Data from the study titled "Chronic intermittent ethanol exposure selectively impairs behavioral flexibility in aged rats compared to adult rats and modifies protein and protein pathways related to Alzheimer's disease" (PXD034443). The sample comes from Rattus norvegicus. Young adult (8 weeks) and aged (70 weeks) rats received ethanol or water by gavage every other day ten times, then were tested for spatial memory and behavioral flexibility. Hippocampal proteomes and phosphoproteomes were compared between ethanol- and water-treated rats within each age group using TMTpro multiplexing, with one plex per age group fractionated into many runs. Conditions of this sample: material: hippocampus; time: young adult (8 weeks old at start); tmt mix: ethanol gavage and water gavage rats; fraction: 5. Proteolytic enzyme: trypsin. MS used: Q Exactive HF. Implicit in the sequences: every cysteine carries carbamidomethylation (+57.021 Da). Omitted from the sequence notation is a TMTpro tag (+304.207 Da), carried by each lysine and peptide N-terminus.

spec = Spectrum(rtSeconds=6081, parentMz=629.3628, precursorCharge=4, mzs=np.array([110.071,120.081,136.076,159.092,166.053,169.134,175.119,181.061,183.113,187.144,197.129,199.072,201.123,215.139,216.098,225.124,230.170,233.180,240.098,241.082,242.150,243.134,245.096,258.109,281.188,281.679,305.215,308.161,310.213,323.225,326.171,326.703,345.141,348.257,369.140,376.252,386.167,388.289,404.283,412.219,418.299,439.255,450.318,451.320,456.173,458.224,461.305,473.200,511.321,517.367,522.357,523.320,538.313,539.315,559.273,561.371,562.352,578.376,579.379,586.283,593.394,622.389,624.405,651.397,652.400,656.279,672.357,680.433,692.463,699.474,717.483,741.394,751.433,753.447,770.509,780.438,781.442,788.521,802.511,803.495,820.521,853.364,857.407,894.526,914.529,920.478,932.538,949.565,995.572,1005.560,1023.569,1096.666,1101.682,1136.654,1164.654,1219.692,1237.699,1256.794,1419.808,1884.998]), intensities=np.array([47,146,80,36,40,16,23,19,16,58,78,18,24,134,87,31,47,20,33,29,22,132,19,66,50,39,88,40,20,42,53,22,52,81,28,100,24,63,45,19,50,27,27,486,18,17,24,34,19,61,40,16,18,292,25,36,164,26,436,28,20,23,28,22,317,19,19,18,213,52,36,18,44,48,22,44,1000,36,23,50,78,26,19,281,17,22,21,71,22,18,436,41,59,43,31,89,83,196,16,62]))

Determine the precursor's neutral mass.
2513.422 Da, from (m/z − 1.00728) × 4.

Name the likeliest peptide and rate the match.
1. AYLELEITLSQEQIQK (high, 99%)

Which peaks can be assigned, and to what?
781.44 → b4+
451.32 → y1+
579.38 → y2+
1023.57 → b6+
652.40 → b3+
539.32 → b2+
894.53 → b5+
692.46 → y3+
562.35 → y2-NH3+
215.14 → internal IT
243.13 → internal LE
376.25 → b1+
1219.69 → b8-H2O+
305.22 → whole tag
216.10 → internal SQ
1237.70 → b8+
348.26 → a1+
136.08 → immonium Y
197.13 → internal IT-H2O
820.52 → y4+
949.57 → y5+
258.11 → internal QE
187.14 → internal IT-CO
345.14 → internal SQE
803.50 → y4-NH3+
753.45 → a4+
1136.65 → b7+
281.68 → y2-NH3++
561.37 → y2-H2O+
473.20 → internal SQEQ
240.10 → internal QE-H2O
1164.65 → y7+
225.12 → internal LE-H2O
624.41 → a3+
386.17 → internal QEQ
201.12 → internal LS
802.51 → y4-H2O+
242.15 → internal QI
995.57 → a6+
932.54 → y5-NH3+
511.32 → a2+
1005.56 → b6-H2O+
458.22 → internal LSQE
1419.81 → b10-H2O+
183.11 → internal LS-H2O

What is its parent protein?
Reticulon-1 (Rtn1, Q64548), residues 660 to 675.

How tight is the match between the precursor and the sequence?
-0.7 ppm, based on a calculated m/z of 629.3632.

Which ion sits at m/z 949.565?
Ion y5+ is the peak at m/z 949.565: the last 5 residues (EQIQK), charge 1+.